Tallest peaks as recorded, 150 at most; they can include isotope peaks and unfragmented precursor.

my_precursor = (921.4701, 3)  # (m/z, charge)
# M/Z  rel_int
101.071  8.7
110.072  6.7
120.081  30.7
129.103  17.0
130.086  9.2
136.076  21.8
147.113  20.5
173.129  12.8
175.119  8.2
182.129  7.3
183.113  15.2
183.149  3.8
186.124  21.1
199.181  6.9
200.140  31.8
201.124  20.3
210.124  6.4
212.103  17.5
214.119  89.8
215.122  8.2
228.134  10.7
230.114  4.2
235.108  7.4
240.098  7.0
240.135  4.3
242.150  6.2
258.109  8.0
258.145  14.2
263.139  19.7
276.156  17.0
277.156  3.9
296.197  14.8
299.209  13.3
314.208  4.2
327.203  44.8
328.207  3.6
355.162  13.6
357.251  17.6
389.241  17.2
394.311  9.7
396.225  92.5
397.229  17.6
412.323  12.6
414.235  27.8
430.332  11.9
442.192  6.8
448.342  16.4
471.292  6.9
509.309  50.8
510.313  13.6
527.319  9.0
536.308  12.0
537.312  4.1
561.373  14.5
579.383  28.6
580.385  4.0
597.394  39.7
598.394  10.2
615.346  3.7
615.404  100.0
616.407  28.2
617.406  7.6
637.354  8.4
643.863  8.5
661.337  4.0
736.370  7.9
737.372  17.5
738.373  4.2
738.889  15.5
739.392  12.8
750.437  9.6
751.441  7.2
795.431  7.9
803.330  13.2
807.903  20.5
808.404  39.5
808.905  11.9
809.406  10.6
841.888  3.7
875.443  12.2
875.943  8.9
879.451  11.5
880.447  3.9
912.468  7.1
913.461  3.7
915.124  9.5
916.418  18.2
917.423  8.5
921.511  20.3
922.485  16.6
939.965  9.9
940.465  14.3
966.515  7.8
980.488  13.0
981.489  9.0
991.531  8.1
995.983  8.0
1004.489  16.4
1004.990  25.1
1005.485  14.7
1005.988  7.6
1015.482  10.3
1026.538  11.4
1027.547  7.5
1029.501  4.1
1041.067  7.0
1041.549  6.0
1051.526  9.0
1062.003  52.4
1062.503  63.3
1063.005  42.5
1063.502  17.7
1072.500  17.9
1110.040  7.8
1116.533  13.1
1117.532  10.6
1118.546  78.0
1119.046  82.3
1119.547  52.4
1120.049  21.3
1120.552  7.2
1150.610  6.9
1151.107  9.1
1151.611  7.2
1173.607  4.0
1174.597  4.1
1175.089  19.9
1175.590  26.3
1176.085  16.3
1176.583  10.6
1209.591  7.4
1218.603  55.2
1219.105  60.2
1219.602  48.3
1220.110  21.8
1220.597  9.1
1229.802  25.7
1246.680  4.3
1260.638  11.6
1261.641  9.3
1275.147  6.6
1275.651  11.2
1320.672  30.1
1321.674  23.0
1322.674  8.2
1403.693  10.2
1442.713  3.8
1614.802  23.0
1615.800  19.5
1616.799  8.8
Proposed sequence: (carb)-GIISILDEEC(cam)LRPGEATDLTFLEK
Confidence: 99%
Molecular formula: C120H196N30O42S; Precursor mass error: +1.5 ppm; Explained intensity: 61%; Bonds covered: 18 of 23; Protein match: Unconventional myosin-Ic (MYO1C, O00159); Residues: 489-512; Precursor neutral mass: 2761.388 Da; Order taken from the database: G1-I2, P13-A16, T17-D18
Labelled peaks: 396.23 -> b4-H2O; 214.12 -> b2; 1119.05 -> y19(2+)+i; 1118.55 -> y19(2+); 1062.50 -> y18(2+)+i; 1219.11 -> y21(2+)+i; 1218.60 -> y21(2+); 1062.00 -> y18(2+); 1119.55 -> y19(2+)+2i; 509.31 -> b5-H2O; 1219.60 -> y21(2+)+2i; 327.20 -> b3; 1063.01 -> y18(2+)+2i; 120.08 -> F immonium; 1320.67 -> y12; 414.24 -> b4; 1175.59 -> y20(2+)+i; 1004.99 -> y17(2+)+i; 1321.67 -> y12+i; 1220.11 -> y21(2+)+3i; 1120.05 -> y19(2+)+3i; 186.12 -> a2; 147.11 -> y1; 201.12 -> internal IS; 1175.09 -> y20(2+); 1063.50 -> y18(2+)+3i; 397.23 -> b4-H2O+i; 389.24 -> y3; 276.16 -> y2; 129.10 -> y1-H2O; 1004.49 -> y17(2+); 1176.09 -> y20(2+)+2i; 738.89 -> y13(2+); 183.11 -> internal IS-H2O; 296.20 -> internal IIS-H2O; 1005.49 -> y17(2+)+2i; 940.47 -> b17-H2O(2+); 258.15 -> y2-H2O; 355.16 -> internal PGEA; 510.31 -> b5-H2O+i; 299.21 -> a3; 173.13 -> internal IS-CO; 739.39 -> y13(2+)+i; 875.44 -> y15(2+); 536.31 -> y4; 1275.65 -> y22(2+)+i; 1176.58 -> y20(2+)+3i; 939.97 -> y16(2+); 750.44 -> y6; 130.09 -> y1-NH3; 527.32 -> b5; 875.94 -> y15(2+)+i; 637.35 -> y5; 215.12 -> b2+i; 1322.67 -> y12+2i; 258.11 -> internal GEA; 995.98 -> y17-NH3(2+); 795.43 -> y14(2+); 966.52 -> y8; 1110.04 -> y19-NH3(2+); 1005.99 -> y17(2+)+3i; 1209.59 -> y21-H2O(2+); 751.44 -> y6+i; 240.10 -> internal GEA-H2O; 1275.15 -> y22(2+); 314.21 -> internal IIS; 537.31 -> y4+i; 277.16 -> y2+i; 328.21 -> b3+i

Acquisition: The sample was taken from Homo sapiens. Sample details: material: kidney tissue; method: LC-MS/MS, Q Exactive HF. For digestion, trypsin was used. Precursors were fragmented using HCD.